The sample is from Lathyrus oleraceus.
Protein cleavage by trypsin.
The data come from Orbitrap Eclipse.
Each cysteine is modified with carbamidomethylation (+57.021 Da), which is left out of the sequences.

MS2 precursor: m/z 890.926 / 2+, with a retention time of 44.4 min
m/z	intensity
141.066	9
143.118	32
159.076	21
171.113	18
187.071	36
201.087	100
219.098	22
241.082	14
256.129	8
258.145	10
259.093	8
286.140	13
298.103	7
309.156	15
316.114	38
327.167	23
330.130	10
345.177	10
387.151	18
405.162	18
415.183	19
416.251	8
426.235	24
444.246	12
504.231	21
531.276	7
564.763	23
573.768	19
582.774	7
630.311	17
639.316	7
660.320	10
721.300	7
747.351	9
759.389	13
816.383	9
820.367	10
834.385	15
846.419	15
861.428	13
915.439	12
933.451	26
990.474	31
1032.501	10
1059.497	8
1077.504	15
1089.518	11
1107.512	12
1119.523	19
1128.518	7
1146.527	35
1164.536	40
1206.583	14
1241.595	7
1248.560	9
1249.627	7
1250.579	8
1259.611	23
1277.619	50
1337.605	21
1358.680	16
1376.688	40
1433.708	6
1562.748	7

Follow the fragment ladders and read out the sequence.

Precursor at m/z 890.926 and 2+, hence neutral mass 1779.837 Da.

y-ion series, C-terminus onward, starting at 19.018 (water plus a proton):
y2 219.098: +200.080 = a gap that may be A + E (this step gives no order)
y ion 405.162: +186.064 = a gap that may be W, or A + D, or E + G (this step gives no order)
y ion 504.231: +99.069 = V
y ion 1250.579: +746.348 = an unread stretch
y ion 1337.605: +87.026 = S
Delta (MH+ - last y): 443.24 = an unread stretch

Beginning at a proton (1.007), read the b ions from the N-terminus:
b2 171.113: +170.106 = a gap that may be A + V, or G + L/I (this step gives no order)
b3 258.145: +87.032 = S
b4 345.177: +87.032 = S
b5 444.246: +99.069 = V
b6 531.276: +87.030 = S
b ion 861.428: +330.152 = an unread stretch
b ion 990.474: +129.046 = E
b ion 1077.504: +87.030 = S
b ion 1164.536: +87.032 = S
b ion 1277.619: +113.083 = L/I
b ion 1376.688: +99.069 = V
b ion 1433.708: +57.020 = G
b ion 1562.748: +129.040 = E
From the end of the b ladder to the whole peptide (MH+, less water): 200.09 = a gap that may be A + E (this step gives no order)

So far the sequence reads [gap 170.106]SSVS[gap 330.152]ESSLVGE[gap 200.080], with masses in place of the unread parts. Any L could be I.

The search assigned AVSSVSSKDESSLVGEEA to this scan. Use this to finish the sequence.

- AV: calculated 170.106, observed 170.106
- SKD: calculated 330.154, observed 330.152
- EA: calculated 200.080, observed 200.080
Calculated mass 1779.837 Da; observed 1779.837 Da.

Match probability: 99%
What each peak is:
- 219.098: y2+
- 405.162: y4+
- 504.231: y5+
- 1250.579: y12+
- 1337.605: y13+
- 171.113: b2+
- 258.145: b3+
- 345.177: b4+
- 444.246: b5+
- 531.276: b6+
- 861.428: b9+
- 990.474: b10+
- 1077.504: b11+
- 1164.536: b12+
- 582.774: b12++
- 1277.619: b13+
- 639.316: b13++
- 1376.688: b14+
- 1433.708: b15+
- 1562.748: b16+
- 201.087: y2-H2O+
- 330.130: y3-H2O+
- 387.151: y4-H2O+
- 327.167: b4-H2O+
- 426.235: b5-H2O+
- 1059.497: b11-H2O+
- 1146.527: b12-H2O+
- 573.768: b12-H2O++
- 1259.611: b13-H2O+
- 630.311: b13-H2O++
- 1358.680: b14-H2O+
- 143.118: a2+
- 416.251: a5+
- 1249.627: a13+
- 159.076: GE-CO internal
- 187.071: GE internal
- 241.082: EE-H2O internal
- 259.093: EE internal
- 286.140: VGE internal
- 298.103: GEE-H2O internal
- 316.114: GEE internal
- 415.183: VGEE internal